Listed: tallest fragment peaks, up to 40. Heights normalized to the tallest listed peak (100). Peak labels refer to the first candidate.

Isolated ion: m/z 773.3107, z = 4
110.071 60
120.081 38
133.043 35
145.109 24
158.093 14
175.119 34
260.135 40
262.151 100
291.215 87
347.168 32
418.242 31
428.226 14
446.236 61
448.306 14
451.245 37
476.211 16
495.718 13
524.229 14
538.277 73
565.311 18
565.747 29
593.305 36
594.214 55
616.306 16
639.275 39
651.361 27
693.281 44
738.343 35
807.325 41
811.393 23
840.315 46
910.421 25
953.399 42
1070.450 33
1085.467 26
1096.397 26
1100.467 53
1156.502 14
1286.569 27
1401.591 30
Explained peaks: 291.215 = y1 +K[+144.1021]; 451.245 = y2 +C[+57.0215]; 538.277 = y3 +S; 651.361 = y4 +L; 811.393 = y5 +C[+57.0215]; 1085.467 = y8 +GGC[+57.0215]; 1156.502 = y9 +A; 594.214 = b3 +[+144.1021]-C[+57.0215]C[+57.0215]E; 693.281 = b4 +V; 807.325 = b5 +N; 1096.397 = b7 +C[+57.0215]E; 120.081 = Imm-F; 133.043 = Imm-C(cam); 145.109 = intact tag
Ranked matches:
1. [+144.1021]-C[+57.0215]C[+57.0215]EVNC[+57.0215]EFTQGSSC[+57.0215]AAGGC[+57.0215]C[+57.0215]LSC[+57.0215]K[+144.1021] | highly likely
PTMs: an iTRAQ 4-plex tag on the N-terminus, carbamidomethylation on C1, carbamidomethylation on C2, carbamidomethylation on C6, carbamidomethylation on C14, carbamidomethylation on C19, carbamidomethylation on C20, carbamidomethylation on C23 and an iTRAQ 4-plex tag on K24 | Elemental formula: C113[13C]6H192N36[15N]2O44S7 | Mass error: -0.2 ppm

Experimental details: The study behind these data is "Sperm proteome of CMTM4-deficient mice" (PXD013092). organism=Mus musculus. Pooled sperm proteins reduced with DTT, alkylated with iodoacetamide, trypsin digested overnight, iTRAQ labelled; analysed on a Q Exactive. Digestion of the proteins employed trypsin. Instrument | Q Exactive.